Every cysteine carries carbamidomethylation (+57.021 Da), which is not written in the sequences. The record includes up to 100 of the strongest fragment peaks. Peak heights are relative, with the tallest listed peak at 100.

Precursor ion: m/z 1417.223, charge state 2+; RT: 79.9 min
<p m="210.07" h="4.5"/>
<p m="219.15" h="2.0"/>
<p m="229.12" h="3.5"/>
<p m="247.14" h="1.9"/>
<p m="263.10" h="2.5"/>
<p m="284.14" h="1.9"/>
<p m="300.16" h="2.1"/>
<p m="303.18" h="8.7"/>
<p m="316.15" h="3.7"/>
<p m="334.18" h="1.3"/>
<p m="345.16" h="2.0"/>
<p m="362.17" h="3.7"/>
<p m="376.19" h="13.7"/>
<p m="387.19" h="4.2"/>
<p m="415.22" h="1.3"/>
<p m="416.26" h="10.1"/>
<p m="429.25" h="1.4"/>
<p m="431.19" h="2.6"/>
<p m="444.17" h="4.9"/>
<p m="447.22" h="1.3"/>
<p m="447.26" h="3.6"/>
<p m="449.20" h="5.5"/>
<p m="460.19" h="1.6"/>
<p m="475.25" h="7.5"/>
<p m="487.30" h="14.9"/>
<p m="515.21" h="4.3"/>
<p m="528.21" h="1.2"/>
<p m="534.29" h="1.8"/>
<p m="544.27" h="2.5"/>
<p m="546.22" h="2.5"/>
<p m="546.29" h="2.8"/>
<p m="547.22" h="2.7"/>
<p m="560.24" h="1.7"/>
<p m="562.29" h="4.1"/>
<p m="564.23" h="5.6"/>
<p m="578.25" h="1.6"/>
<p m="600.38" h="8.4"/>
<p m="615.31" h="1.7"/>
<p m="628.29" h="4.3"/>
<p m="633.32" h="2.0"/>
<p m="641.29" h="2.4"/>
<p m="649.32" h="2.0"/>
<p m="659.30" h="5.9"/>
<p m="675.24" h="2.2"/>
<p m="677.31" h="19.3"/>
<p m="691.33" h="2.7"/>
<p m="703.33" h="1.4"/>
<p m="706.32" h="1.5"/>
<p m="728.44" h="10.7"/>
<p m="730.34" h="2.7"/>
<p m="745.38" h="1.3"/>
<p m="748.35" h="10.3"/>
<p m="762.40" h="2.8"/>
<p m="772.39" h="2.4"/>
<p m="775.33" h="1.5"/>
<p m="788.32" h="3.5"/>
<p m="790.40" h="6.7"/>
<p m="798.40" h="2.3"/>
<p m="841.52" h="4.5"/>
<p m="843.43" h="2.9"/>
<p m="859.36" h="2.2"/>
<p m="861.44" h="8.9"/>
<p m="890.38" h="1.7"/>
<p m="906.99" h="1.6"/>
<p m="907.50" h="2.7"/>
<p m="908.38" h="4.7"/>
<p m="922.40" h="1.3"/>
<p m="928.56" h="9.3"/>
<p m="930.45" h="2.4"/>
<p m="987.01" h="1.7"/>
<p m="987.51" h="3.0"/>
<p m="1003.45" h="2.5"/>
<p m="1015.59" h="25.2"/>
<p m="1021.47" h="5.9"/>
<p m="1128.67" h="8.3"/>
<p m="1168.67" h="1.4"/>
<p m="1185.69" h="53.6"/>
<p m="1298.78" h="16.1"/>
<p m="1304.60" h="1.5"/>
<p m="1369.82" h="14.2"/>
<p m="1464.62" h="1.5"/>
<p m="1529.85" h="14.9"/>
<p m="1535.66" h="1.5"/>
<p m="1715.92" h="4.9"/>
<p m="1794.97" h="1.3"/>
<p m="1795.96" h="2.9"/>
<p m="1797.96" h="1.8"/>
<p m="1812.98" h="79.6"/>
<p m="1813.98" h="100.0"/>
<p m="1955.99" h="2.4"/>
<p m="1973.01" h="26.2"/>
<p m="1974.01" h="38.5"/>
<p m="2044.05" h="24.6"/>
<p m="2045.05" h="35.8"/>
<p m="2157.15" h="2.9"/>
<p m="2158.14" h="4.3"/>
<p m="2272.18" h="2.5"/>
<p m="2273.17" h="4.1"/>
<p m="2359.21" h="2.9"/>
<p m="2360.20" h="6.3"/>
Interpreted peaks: y2 = 303.18, y3 = 416.26, y4 = 487.30, y5 = 600.38, y6 = 728.44, y7 = 841.52, y8 = 928.56, y9 = 1015.59, y10 = 1128.67, y11 = 1185.69, y12 = 1298.78, y13 = 1369.82, y14 = 1529.85, y15 = 1715.92, y16 = 1812.98, y16++ = 906.99, y17 = 1973.01, y17++ = 987.01, y18 = 2044.05, y19 = 2157.15, y21 = 2359.21, b2 = 229.12, b3 = 376.19, b4 = 475.25, b5 = 562.29, b6 = 677.31, b7 = 790.40, b8 = 861.44, b9 = 1021.47, b11 = 1304.60, b12 = 1464.62, b13 = 1535.66, y11-NH3 = 1168.67, y16-H2O = 1794.97, y16-NH3 = 1795.96, y17-NH3 = 1955.99, b5-H2O = 544.27, b6-H2O = 659.30, b7-H2O = 772.39, b8-H2O = 843.43, b9-H2O = 1003.45, a4 = 447.26, a5 = 534.29, a6 = 649.32, a7 = 762.40, internal-FV-CO = 219.15, internal-FV = 247.14, internal-DF = 263.10, internal-PW = 284.14, internal-DIA = 300.16, internal-SDI = 316.15, internal-FVS = 334.18, internal-IAC = 345.16, internal-DFV = 362.17, internal-SDIA = 387.19, internal-VSDI = 415.22, internal-CPW = 444.17, internal-DFVS = 449.20, internal-DIAC = 460.19, internal-ACPW = 515.21, internal-PWCAI = 628.29, y16++ M+1 = 907.50, y17++ M+1 = 987.51, y16 M+1 = 1813.98, y17 M+1 = 1974.01, y18 M+1 = 2045.05, y19 M+1 = 2158.14, y21 M+1 = 2360.20
Sequences that fit:
- IDFVSDIACPWCAIGLSSLQLALQR: 99%
Mods: only the fixed ones | Formula: C126H201N33O37S2 | Theoretical neutral mass: 2832.4303 Da | Explained intensity: 89% | Cleavages seen: 22 of 24 | Source protein: DsbA family oxidoreductase (frnE, Q0JYS0) | Position in protein: 7-31 | Precursor neutral mass: 2832.431 Da

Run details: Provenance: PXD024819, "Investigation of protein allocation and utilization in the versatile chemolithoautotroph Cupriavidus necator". The sample originates from Cupriavidus necator H16. Recorded for this sample: strain: H16 (DSM 428); genome: GCA_000009285.2; material: whole cells; setting: chemostat steady state; medium: minimal medium, ammonium limitation (fructose carbon source); dilution rate: 0.25 per hour. Protein digestion was performed with trypsin. Instrument used: Q Exactive HF. Fragmentation used: HCD.